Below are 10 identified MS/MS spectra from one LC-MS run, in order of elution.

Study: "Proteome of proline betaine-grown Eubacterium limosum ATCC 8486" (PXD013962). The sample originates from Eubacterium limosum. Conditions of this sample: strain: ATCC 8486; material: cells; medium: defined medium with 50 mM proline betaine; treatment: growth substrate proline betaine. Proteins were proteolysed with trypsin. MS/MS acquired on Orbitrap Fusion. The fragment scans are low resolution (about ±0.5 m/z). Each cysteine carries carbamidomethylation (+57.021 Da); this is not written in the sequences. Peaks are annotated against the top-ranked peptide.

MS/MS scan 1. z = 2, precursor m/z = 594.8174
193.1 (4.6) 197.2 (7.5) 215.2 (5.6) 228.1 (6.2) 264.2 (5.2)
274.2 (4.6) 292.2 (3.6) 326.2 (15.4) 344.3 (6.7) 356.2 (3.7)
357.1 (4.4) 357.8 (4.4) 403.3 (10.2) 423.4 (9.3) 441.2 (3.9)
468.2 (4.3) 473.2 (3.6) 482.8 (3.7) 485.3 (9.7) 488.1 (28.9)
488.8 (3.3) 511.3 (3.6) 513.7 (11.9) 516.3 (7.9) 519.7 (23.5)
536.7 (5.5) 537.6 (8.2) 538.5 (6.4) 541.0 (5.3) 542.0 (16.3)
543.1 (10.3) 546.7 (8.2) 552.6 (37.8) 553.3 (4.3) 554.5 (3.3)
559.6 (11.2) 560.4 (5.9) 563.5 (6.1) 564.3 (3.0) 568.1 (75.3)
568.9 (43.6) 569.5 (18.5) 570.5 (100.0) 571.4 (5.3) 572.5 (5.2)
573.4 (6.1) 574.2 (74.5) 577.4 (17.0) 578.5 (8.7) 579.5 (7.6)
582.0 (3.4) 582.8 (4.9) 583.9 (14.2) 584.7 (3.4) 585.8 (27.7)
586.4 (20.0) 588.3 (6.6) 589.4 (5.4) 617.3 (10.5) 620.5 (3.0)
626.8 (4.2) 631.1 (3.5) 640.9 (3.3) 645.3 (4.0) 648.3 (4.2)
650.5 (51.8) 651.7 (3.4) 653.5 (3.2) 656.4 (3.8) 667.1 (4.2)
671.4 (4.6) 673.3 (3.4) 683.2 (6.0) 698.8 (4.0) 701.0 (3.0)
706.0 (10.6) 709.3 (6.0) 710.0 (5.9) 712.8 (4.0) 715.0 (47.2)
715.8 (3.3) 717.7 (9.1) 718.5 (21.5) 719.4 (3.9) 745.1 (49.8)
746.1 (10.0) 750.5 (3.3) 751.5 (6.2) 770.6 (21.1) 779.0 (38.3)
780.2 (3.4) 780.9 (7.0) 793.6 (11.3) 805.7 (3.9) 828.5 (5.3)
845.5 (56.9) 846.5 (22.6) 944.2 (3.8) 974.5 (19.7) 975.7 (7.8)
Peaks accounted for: {"y(2)": 274.2, "y(3)": 403.3, "y(4)": 516.3, "y(5)": 617.3, "y(7)": 845.5, "y(8)": 974.5, "y(8)(2+)": 488.1, "b(2)": 215.2, "b(3)": 344.3, "b(4)": 441.2, "b(6)": 673.3, "b(2)-H2O": 197.2, "b(3)-H2O": 326.2, "y(7)(2+) or b(4)-H2O": 423.4, "prec-H2O(2+)": 585.8, "y(7) iso1": 846.5, "y(8) iso1": 975.7}
Suggested sequence: LTEPMTLEVR
Certainty: secure, 99%
Molecular formula: C51H89N13O17S
Calculated mass: 1187.6220 Da
Matched intensity: 19%
Backbone bonds with an ion: 7 of 9
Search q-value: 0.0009

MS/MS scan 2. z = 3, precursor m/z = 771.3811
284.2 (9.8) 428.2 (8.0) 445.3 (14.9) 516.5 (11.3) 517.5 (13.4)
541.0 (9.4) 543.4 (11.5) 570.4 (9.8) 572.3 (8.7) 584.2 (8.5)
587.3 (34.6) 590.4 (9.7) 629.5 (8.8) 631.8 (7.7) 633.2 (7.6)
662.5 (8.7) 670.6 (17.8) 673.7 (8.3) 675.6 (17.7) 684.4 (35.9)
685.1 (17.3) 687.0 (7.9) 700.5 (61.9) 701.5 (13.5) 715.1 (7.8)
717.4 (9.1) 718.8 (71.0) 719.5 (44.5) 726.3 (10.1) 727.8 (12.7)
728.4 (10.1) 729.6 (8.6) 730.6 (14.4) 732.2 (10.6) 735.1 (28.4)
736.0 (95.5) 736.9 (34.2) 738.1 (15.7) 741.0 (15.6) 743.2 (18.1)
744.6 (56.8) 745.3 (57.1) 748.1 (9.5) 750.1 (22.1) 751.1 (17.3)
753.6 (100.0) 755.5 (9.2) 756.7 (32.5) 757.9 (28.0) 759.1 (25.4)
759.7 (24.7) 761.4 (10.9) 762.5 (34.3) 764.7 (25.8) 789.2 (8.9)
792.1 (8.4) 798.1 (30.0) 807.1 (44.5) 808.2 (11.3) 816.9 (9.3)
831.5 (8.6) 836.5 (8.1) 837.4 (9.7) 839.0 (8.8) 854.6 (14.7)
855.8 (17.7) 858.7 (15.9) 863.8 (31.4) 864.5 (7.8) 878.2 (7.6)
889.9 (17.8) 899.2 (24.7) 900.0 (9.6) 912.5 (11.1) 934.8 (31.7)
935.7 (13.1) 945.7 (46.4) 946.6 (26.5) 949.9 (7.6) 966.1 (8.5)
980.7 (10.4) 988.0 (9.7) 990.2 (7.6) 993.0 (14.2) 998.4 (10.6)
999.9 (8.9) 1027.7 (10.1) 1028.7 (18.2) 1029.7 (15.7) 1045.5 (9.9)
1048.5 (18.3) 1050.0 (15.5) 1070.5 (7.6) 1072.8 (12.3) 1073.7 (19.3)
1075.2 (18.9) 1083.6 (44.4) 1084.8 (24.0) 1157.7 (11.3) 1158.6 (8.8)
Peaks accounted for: {"y(4)": 445.3, "y(5)": 516.5, "y(6)": 587.3, "y(7)": 700.5, "y(9)": 858.7, "y(10)": 945.7, "y(17)(2+)": 836.5, "b(13)(2+)": 684.4, "b(14)(2+)": 727.8, "b(16)(2+)": 807.1, "b(17)(2+)": 863.8, "b(18)(2+)": 899.2, "b(19)(2+)": 934.8, "b(22)(2+)": 1083.6, "y(4)-NH3": 428.2, "y(8)-H2O": 753.6, "y(18)-H2O(2+)": 878.2, "b(7)-NH3": 761.4, "b(15)-H2O(2+)": 762.5, "b(16)-H2O(2+)": 798.1, "y(7) iso1": 701.5, "y(10) iso1": 946.6}
Suggested sequence: VDNPNTHGTGCTLSSAIAANLAK
Certainty: probable, 90%
Molecular formula: C95H158N30O35S
Calculated mass: 2311.1227 Da
Matched intensity: 33%
Backbone bonds with an ion: 8 of 22
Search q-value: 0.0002

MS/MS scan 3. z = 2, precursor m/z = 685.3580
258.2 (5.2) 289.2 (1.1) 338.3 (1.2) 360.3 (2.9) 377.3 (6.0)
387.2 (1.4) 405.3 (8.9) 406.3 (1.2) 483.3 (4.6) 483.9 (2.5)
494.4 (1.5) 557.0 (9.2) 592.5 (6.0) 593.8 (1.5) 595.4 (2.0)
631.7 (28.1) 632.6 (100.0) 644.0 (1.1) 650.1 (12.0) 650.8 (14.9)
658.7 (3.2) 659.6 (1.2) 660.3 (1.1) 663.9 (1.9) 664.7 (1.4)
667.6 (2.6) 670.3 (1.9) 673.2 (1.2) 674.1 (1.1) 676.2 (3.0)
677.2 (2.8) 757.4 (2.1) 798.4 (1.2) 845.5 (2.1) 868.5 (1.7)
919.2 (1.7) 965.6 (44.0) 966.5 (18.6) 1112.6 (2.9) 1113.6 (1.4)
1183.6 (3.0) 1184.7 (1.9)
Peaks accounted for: {"y(9)": 965.6, "y(9)(2+)": 483.3, "y(10)": 1112.6, "y(10)(2+)": 557.0, "y(11)": 1183.6, "y(11)(2+)": 592.5, "b(3)": 258.2, "b(4)": 405.3, "b(8)-H2O": 757.4, "a(4)": 377.3, "b(4) iso1": 406.3, "y(9) iso1": 966.5, "y(10) iso1": 1113.6, "y(11) iso1": 1184.7}
Suggested sequence: SVAFPSVSTGVYR
Certainty: secure, 99%
Molecular formula: C62H96N16O19
Calculated mass: 1368.7038 Da
Matched intensity: 37%
Backbone bonds with an ion: 3 of 12
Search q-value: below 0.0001

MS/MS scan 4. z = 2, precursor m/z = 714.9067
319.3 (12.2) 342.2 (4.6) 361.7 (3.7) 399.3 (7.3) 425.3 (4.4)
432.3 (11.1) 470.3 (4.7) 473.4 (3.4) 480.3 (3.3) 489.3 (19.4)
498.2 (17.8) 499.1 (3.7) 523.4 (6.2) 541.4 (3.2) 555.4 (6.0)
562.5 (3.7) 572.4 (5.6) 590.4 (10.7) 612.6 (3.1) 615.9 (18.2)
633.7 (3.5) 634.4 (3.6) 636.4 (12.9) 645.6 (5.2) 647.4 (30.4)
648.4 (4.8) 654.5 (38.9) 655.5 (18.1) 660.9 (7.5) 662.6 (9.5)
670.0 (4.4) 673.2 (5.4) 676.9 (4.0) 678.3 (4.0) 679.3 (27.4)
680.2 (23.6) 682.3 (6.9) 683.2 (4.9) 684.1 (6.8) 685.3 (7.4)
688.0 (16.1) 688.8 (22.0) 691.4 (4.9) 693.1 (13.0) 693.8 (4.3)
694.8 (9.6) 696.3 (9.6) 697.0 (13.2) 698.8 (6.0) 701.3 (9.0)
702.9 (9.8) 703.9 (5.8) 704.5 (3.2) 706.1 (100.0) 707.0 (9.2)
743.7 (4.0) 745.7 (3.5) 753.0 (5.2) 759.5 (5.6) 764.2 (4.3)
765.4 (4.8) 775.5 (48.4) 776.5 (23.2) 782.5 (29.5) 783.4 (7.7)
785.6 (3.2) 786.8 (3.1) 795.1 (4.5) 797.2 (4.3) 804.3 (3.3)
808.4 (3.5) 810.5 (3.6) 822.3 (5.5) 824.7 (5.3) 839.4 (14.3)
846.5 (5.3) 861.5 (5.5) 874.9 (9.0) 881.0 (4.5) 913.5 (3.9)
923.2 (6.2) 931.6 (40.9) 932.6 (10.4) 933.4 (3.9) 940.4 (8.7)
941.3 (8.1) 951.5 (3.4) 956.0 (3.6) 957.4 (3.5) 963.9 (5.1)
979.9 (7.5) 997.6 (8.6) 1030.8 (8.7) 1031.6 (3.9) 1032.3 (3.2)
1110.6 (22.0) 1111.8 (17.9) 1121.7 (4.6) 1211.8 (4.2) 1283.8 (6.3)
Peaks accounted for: {"y(3)": 319.3, "y(4)": 432.3, "y(5)": 489.3, "y(6)": 590.4, "y(7)": 647.4, "y(9)": 775.5, "y(11)": 931.6, "b(4)": 399.3, "b(5)": 498.2, "b(6)": 555.4, "b(7)": 654.5, "b(9)": 782.5, "b(10)": 839.4, "b(12)": 997.6, "b(13)": 1110.6, "b(14)": 1211.8, "y(11)-H2O": 913.5, "b(5)-H2O": 480.3, "b(7)-H2O": 636.4, "a(5)": 470.3, "prec-H2O(2+)": 706.1, "b(5) iso1": 499.1, "y(7) iso1": 648.4, "b(7) iso1": 655.5, "y(9) iso1": 776.5, "b(9) iso1": 783.4, "y(11) iso1": 932.6, "b(13) iso1": 1111.8}
Suggested sequence: GDILVGVGAGTGITAK
Certainty: secure, 99%
Molecular formula: C62H109N17O21
Calculated mass: 1427.7984 Da
Matched intensity: 53%
Backbone bonds with an ion: 10 of 15
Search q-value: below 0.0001

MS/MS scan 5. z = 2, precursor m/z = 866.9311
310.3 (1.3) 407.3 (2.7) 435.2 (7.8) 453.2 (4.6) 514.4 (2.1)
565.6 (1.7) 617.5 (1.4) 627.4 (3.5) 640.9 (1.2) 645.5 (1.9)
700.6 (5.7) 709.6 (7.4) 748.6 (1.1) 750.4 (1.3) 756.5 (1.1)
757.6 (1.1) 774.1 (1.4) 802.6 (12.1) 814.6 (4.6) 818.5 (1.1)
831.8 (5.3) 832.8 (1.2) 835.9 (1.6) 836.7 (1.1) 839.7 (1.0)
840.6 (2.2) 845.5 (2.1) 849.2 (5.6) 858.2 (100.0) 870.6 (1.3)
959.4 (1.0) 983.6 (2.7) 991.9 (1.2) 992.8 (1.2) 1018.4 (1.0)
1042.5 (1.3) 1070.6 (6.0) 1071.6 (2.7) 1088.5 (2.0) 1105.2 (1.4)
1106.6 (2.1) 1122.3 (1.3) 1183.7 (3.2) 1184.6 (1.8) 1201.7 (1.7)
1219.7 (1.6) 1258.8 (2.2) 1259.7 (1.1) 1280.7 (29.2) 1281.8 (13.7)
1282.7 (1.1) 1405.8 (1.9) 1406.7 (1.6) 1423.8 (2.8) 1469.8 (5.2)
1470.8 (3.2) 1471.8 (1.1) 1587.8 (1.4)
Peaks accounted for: {"y(2)": 310.3, "y(4)": 514.4, "y(5)": 627.4, "y(8)": 983.6, "y(9)": 1070.6, "y(10)": 1183.7, "y(11)": 1280.7, "y(12)(2+)": 709.6, "y(14)(2+)": 802.6, "b(4)": 453.2, "b(7)": 750.4, "b(10)": 1106.6, "b(13)": 1423.8, "y(12)-H2O(2+)": 700.6, "b(4)-H2O": 435.2, "b(8)-H2O": 845.5, "b(12)-H2O": 1258.8, "prec-H2O(2+)": 858.2, "y(9) iso1": 1071.6, "y(10) iso1": 1184.6, "y(11) iso1": 1281.8}
Suggested sequence: EGEHPLSINELGFYK
Certainty: secure, 99%
Molecular formula: C79H117N19O25
Calculated mass: 1731.8468 Da
Matched intensity: 76%
Backbone bonds with an ion: 9 of 14
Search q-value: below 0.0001

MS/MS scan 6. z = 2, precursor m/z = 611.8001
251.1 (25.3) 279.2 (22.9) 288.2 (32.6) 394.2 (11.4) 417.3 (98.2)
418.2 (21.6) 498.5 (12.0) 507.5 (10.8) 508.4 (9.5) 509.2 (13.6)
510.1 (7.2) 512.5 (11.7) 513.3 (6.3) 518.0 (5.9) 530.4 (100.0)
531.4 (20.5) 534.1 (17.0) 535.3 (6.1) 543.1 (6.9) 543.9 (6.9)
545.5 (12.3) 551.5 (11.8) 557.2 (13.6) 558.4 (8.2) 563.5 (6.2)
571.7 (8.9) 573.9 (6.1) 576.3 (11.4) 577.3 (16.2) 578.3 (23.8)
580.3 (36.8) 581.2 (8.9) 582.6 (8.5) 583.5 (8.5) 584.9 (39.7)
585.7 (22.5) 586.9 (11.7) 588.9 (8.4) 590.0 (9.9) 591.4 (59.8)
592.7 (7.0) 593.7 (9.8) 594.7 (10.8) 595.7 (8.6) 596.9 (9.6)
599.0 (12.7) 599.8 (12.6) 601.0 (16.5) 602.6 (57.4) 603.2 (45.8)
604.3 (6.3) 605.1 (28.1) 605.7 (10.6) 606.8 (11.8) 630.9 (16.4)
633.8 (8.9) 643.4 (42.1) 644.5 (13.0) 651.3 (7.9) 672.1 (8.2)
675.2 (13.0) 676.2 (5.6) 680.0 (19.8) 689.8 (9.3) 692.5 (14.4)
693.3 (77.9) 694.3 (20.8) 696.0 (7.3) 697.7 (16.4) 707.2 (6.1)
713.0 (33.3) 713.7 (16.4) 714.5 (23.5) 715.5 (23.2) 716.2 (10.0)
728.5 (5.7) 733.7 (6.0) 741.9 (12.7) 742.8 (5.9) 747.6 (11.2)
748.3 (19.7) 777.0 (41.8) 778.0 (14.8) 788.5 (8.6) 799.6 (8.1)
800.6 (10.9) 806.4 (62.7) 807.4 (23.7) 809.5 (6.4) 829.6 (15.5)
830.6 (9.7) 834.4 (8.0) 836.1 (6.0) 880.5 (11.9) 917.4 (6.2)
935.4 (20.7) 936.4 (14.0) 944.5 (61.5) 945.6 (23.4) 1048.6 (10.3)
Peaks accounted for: {"y(2)": 288.2, "y(3)": 417.3, "y(4)": 530.4, "y(5)": 643.4, "y(6)": 714.5, "y(7)": 829.6, "y(8)": 944.5, "b(2)": 279.2, "b(3)": 394.2, "b(4)": 509.2, "b(5)": 580.3, "b(6)": 693.3, "b(7)": 806.4, "b(8)": 935.4, "b(9)": 1048.6, "b(8)-H2O": 917.4, "a(2)": 251.1, "prec-H2O(2+)": 602.6, "y(3) iso1": 418.2, "y(4) iso1": 531.4, "b(5) iso1": 581.2, "y(5) iso1": 644.5, "b(6) iso1": 694.3, "b(7) iso1": 807.4, "y(7) iso1": 830.6, "b(8) iso1": 936.4, "y(8) iso1": 945.6}
Suggested sequence: DYDDALIELR
Certainty: secure, 99%
Molecular formula: C53H83N13O20
Calculated mass: 1221.5877 Da
Matched intensity: 47%
Backbone bonds with an ion: 8 of 9
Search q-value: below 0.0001

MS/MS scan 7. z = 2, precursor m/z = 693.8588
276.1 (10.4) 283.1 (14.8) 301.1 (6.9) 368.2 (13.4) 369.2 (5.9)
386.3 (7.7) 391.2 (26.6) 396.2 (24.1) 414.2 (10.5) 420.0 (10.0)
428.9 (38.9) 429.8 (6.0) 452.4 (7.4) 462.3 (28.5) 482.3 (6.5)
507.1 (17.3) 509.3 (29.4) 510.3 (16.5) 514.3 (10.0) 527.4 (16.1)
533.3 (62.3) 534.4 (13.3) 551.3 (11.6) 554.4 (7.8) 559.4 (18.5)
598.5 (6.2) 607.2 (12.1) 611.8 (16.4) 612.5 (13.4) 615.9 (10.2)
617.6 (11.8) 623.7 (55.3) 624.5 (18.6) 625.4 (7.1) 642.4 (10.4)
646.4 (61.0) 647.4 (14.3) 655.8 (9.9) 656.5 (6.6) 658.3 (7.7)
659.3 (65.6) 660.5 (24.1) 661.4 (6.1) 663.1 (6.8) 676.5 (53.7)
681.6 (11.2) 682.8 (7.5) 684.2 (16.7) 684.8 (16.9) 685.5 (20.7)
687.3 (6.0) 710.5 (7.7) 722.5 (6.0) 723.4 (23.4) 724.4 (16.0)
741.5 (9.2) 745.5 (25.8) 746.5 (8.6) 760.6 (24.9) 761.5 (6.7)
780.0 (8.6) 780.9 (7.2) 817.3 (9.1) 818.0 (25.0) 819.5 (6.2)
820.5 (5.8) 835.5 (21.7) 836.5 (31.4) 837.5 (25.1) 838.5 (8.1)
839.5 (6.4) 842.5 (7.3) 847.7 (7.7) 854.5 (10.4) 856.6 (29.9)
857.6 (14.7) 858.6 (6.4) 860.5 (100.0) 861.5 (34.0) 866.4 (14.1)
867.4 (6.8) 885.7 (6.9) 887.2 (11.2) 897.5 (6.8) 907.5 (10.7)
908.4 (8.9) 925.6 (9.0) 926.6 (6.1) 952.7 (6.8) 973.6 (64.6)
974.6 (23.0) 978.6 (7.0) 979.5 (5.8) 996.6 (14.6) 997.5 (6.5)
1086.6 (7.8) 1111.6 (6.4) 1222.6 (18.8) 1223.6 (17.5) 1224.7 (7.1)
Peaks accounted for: {"y(2)": 276.1, "y(3)": 391.2, "y(4)": 462.3, "y(5)": 533.3, "y(6)": 646.4, "y(7)": 745.5, "y(8)": 860.5, "y(9)": 973.6, "y(10)": 1086.6, "b(3)": 301.1, "b(4)": 414.2, "b(5)": 527.4, "b(6)": 642.4, "b(7)": 741.5, "b(8)": 854.5, "b(9)": 925.6, "b(10)": 996.6, "b(11)": 1111.6, "y(8)-H2O": 842.5, "b(3)-H2O": 283.1, "b(4)-H2O": 396.2, "b(5)-H2O": 509.3, "b(7)-H2O": 723.4, "b(8)-H2O": 836.5, "b(9)-H2O": 907.5, "b(10)-H2O": 978.6, "b(12)-H2O": 1222.6, "a(4)": 386.3, "a(9)": 897.5, "prec-H2O(2+)": 684.8, "y(5) iso1": 534.4, "y(6) iso1": 647.4, "y(7) iso1": 746.5, "y(8) iso1": 861.5, "b(9) iso1": 926.6, "y(9) iso1": 974.6, "b(10) iso1": 997.5}
Suggested sequence: EGNLLDVIAADEK
Certainty: secure, 99%
Molecular formula: C59H99N15O23
Calculated mass: 1385.7038 Da
Matched intensity: 47%
Backbone bonds with an ion: 9 of 12
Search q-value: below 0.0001

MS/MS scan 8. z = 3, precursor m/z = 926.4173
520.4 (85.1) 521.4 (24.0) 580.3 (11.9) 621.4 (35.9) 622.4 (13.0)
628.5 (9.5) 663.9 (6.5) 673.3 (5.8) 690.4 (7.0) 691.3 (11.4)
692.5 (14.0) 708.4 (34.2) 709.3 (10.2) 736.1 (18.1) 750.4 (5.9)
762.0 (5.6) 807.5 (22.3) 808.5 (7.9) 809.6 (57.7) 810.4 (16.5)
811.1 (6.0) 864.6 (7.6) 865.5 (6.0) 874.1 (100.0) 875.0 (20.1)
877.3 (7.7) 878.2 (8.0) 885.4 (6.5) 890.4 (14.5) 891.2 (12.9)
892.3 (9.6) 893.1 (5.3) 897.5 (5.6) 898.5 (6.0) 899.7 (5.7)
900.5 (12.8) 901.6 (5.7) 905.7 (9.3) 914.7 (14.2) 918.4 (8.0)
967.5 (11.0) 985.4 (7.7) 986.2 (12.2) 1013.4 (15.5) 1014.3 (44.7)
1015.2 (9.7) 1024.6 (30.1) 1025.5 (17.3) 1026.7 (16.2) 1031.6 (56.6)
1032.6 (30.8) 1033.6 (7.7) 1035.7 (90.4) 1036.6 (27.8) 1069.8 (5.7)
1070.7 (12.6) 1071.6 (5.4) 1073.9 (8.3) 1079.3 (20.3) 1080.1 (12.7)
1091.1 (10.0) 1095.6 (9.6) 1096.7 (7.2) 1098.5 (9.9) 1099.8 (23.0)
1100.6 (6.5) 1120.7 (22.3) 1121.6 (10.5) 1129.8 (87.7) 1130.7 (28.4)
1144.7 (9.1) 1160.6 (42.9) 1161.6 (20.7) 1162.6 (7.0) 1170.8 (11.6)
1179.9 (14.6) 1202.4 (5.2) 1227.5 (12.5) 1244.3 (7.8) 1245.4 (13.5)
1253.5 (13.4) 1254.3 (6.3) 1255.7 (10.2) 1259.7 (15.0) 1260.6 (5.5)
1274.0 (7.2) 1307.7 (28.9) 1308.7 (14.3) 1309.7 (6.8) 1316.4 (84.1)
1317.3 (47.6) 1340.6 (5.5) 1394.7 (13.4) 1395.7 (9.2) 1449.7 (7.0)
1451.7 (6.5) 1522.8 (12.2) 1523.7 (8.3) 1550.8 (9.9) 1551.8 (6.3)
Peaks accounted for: {"y(4)": 520.4, "y(5)": 621.4, "y(6)": 750.4, "y(7)": 807.5, "y(8)": 967.5, "y(9)": 1024.6, "y(10)": 1095.6, "y(11)": 1255.7, "y(11)(2+)": 628.5, "y(12)(2+)": 663.9, "y(13)(2+)": 692.5, "y(14)(2+)": 736.1, "y(15)(2+)": 809.6, "y(16)(2+)": 874.1, "y(19)(2+)": 1035.7, "y(20)(2+)": 1099.8, "y(21)(2+)": 1179.9, "y(22)(2+)": 1253.5, "b(5)": 580.3, "b(6)": 708.4, "b(8)": 918.4, "b(9)": 1031.6, "b(10)": 1160.6, "b(11)": 1307.7, "b(12)": 1394.7, "b(13)": 1451.7, "b(14)": 1522.8, "b(14)(2+)": 762.0, "b(18)(2+)": 986.2, "b(19)(2+)": 1014.3, "b(20)(2+)": 1079.3, "b(21)(2+)": 1129.8, "b(23)(2+)": 1259.7, "b(24)(2+)": 1316.4, "y(21)-H2O(2+)": 1170.8, "b(6)-H2O": 690.4, "b(6)-NH3": 691.3, "b(8)-H2O": 900.5, "b(21)-H2O(2+)": 1120.7, "y(4) iso1": 521.4, "y(5) iso1": 622.4, "b(6) iso1": 709.3, "y(7) iso1": 808.5, "b(8)-H2O iso1": 901.6, "y(9) iso1": 1025.5, "b(9) iso1": 1032.6, "y(10) iso1": 1096.7, "b(10) iso1": 1161.6, "b(11) iso1": 1308.7, "b(12) iso1": 1395.7, "b(14) iso1": 1523.7}
Suggested sequence: GSQFCQPLLEFSGACAGCGETPYIK
Certainty: secure, 99%
Molecular formula: C120H181N31O39S3
Calculated mass: 2776.2295 Da
Matched intensity: 71%
Backbone bonds with an ion: 20 of 24
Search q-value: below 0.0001

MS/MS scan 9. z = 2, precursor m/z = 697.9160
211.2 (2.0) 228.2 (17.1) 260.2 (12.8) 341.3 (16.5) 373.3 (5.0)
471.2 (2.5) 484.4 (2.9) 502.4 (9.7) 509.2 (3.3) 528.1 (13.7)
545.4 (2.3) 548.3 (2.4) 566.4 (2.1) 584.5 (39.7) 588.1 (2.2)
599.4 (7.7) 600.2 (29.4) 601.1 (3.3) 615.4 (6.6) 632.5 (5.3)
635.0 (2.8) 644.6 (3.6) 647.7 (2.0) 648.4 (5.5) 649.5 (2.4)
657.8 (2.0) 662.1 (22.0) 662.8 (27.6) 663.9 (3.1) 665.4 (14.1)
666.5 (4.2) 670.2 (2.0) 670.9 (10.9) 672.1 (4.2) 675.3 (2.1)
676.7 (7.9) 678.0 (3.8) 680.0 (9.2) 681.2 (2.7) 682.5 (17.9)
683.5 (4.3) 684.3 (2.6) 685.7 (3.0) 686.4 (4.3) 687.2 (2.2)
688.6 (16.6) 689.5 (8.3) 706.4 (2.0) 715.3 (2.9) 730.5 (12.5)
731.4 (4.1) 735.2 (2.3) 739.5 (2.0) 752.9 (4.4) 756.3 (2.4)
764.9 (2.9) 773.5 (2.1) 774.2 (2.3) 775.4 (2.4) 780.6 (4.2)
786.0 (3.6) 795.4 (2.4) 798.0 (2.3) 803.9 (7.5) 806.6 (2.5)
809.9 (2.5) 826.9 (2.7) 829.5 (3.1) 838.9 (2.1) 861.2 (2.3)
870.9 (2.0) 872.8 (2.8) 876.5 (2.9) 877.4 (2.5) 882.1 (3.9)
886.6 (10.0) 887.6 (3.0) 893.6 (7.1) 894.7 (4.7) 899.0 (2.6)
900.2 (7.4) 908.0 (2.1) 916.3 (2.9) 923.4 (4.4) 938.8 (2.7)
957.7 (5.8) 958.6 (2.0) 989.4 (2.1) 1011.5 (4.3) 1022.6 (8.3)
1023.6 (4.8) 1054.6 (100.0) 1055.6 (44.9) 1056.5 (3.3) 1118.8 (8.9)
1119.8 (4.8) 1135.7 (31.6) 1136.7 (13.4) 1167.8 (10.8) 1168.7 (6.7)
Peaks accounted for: {"y(2)": 260.2, "y(3)": 373.3, "y(4)": 502.4, "y(5)": 615.4, "y(6)": 730.5, "y(7)": 829.5, "y(8)": 886.6, "y(9)": 957.7, "y(10)": 1054.6, "y(10)(2+)": 528.1, "y(11)": 1167.8, "y(11)(2+)": 584.5, "b(2)": 228.2, "b(3)": 341.3, "b(6)": 566.4, "b(7)": 665.4, "b(8)": 780.6, "b(9)": 893.6, "b(10)": 1022.6, "b(11)": 1135.7, "b(6)-H2O": 548.3, "b(7)-NH3": 648.4, "b(9)-NH3": 876.5, "b(7)-NH3 iso1": 649.5, "b(7) iso1": 666.5, "y(6) iso1": 731.4, "y(8) iso1": 887.6, "b(9) iso1": 894.7, "y(9) iso1": 958.6, "b(10) iso1": 1023.6, "y(10) iso1": 1055.6, "b(11) iso1": 1136.7, "y(11) iso1": 1168.7}
Suggested sequence: LNLPAGVDIEIKL
Certainty: secure, 99%
Molecular formula: C64H111N15O19
Calculated mass: 1393.8181 Da
Matched intensity: 56%
Backbone bonds with an ion: 10 of 12
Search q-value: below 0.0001

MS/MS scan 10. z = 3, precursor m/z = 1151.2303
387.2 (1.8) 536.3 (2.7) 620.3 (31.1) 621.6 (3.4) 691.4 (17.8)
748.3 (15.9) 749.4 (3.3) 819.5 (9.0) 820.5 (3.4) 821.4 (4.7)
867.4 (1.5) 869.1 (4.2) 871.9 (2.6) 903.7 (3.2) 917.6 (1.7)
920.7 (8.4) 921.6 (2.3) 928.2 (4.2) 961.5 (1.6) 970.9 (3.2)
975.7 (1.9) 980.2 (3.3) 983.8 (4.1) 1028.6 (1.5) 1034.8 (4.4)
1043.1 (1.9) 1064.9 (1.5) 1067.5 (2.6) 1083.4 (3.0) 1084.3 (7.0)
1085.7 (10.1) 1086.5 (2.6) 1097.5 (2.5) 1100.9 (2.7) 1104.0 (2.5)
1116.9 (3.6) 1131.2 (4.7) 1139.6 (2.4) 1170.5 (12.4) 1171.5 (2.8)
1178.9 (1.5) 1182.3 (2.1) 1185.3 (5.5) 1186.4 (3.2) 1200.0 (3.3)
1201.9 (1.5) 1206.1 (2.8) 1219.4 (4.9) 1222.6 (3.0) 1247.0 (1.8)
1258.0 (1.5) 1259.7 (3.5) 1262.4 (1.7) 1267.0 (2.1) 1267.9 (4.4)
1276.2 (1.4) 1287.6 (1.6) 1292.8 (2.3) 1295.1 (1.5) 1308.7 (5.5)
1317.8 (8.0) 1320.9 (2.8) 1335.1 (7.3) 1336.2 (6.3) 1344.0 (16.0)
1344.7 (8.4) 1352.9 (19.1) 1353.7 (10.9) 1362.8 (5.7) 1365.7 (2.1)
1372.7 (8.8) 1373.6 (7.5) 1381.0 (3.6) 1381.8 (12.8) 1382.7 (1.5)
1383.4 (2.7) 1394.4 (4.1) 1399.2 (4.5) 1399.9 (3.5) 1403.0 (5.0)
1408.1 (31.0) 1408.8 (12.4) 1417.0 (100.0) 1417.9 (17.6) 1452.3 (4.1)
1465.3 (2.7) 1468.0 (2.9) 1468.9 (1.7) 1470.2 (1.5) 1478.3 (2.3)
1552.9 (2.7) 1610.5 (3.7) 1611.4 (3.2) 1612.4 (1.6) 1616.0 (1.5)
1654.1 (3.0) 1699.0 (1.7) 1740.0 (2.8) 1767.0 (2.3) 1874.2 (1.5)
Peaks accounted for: {"y(6)": 620.3, "y(7)": 691.4, "y(8)": 748.3, "y(9)": 819.5, "y(12)": 1170.5, "b(15)(2+)": 821.4, "b(22)(2+)": 1185.3, "b(25)(2+)": 1352.9, "b(27)(2+)": 1417.0, "b(28)(2+)": 1465.3, "b(25)-H2O(2+)": 1344.0, "b(26)-H2O(2+) or b(26)-NH3(2+)": 1372.7, "b(27)-H2O(2+) or b(27)-NH3(2+)": 1408.1, "y(8) iso1": 749.4, "y(9) iso1": 820.5, "y(12) iso1": 1171.5}
Suggested sequence: DLETMNALVDPNKAEIVLSDISYTAGAPSSDSK
Certainty: probable, 90%
Molecular formula: C147H239N37O56S
Calculated mass: 3450.6712 Da
Matched intensity: 47%
Backbone bonds with an ion: 8 of 32
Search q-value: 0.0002